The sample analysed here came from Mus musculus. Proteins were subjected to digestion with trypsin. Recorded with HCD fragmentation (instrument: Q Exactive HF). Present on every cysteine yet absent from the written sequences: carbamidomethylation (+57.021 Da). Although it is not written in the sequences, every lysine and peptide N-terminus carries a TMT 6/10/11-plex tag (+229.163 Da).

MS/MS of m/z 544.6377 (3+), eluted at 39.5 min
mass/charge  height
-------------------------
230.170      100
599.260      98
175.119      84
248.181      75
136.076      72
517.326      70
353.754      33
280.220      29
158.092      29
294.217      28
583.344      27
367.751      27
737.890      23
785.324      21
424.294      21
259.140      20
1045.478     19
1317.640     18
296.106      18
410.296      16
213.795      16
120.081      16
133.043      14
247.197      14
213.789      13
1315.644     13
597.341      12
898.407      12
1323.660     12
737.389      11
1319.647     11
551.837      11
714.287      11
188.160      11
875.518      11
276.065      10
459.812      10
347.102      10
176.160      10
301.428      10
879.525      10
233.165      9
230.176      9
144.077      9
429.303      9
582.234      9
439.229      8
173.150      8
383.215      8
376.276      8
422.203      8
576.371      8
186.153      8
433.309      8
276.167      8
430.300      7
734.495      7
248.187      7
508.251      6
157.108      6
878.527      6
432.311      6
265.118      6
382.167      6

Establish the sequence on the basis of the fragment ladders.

Precursor record: m/z 544.6377 | charge 3+ | neutral mass 1630.891 Da.

y series (read from the C-terminus; start 19.018, water plus a proton):
y1 175.119: +156.101 = R
y2 276.167: +101.048 = T
y3 439.229: +163.062 = Y
y4 599.260: +160.031 = C(+57.02)
y5 714.287: +115.027 = D
y6 785.324: +71.037 = A
y7 898.407: +113.083 = L/I
y8 1045.478: +147.071 = F
What is left from the last y ion to MH+: 586.42 = K(+229.16) with the terminal +229.16

With a calculated mass of 1630.891 Da, KFIADCYTR is the matched peptide. Note that the steps do not separate L from I.

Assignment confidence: 0.99
Matched peaks: 120.081 is imm(F) | 133.043 is imm(C(cam)) | 136.076 is imm(Y) | 157.108 is y1-H2O+ | 158.092 is y1-NH3+ | 175.119 is y1+ | 230.170 is tag ion | 259.140 is y2-NH3+ | 265.118 is internal-YT | 276.065 is internal-DC | 276.167 is y2+ | 294.217 is b1++ | 347.102 is internal-ADC | 367.751 is b2++ | 422.203 is y3-NH3+ | 424.294 is b3++ | 439.229 is y3+ | 459.812 is b4++ | 517.326 is b5++ | 582.234 is y4-NH3+ | 597.341 is b6++ | 599.260 is y4+ | 714.287 is y5+ | 734.495 is b2+ | 785.324 is y6+ | 898.407 is y7+ | 1045.478 is y8+